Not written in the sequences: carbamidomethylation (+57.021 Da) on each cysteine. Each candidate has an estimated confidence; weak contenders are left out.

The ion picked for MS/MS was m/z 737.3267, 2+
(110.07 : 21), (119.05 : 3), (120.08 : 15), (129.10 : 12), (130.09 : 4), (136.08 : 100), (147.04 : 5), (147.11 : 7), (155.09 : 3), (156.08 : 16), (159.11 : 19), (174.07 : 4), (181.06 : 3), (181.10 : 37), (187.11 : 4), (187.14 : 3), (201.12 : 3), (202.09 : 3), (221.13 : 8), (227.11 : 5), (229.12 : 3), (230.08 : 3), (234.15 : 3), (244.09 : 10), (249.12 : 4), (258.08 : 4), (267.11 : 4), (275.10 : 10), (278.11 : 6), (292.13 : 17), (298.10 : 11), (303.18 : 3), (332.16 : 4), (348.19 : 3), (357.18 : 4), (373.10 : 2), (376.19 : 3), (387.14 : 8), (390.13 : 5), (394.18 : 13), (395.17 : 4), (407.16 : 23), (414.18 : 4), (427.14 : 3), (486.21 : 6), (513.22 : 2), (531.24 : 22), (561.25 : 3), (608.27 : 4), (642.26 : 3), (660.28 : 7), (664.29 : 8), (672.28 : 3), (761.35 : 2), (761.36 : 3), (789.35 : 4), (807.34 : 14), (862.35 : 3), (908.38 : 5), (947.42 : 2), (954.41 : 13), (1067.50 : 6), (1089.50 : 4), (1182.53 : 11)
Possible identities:
1. YQDLFFEHCSK | very high
Elemental formula: C67H92N16O20S | Error: -0.4 ppm | Matched intensity: 64% | Cleavages seen: 9 of 10 | Neutral mass: 1472.639 Da
Fragment matches: Imm-H (110.07), Imm-F (120.08), y1-H2O (129.10), y1-NH3 (130.09), Imm-Y (136.08), y1 (147.11), int(DL-CO) (201.12), int(DL) (229.12), y2 (234.15), int(QD) (244.09), int(EH) (267.11), b2-NH3 (275.10), b2 (292.13), int(HC) (298.10), int(QDL) (357.18), b3-NH3 (390.13), y3 (394.18), y6-H2O^2 (395.17), b3 (407.16), int(FEH) (414.18), int(EHC) (427.14), y4-H2O (513.22), y4 (531.24), int(FFEH) (561.25), y5-H2O (642.26), y5 (660.28), y6 (807.34), y7 (954.41), y8 (1067.50), y9 (1182.53)

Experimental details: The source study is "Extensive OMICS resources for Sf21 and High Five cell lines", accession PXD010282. Species listed for the study: Spodoptera frugiperda and Trichoplusia ni. The digestion used trypsin. Where isotope peaks gave a fragment's charge, it was converted to its singly charged m/z.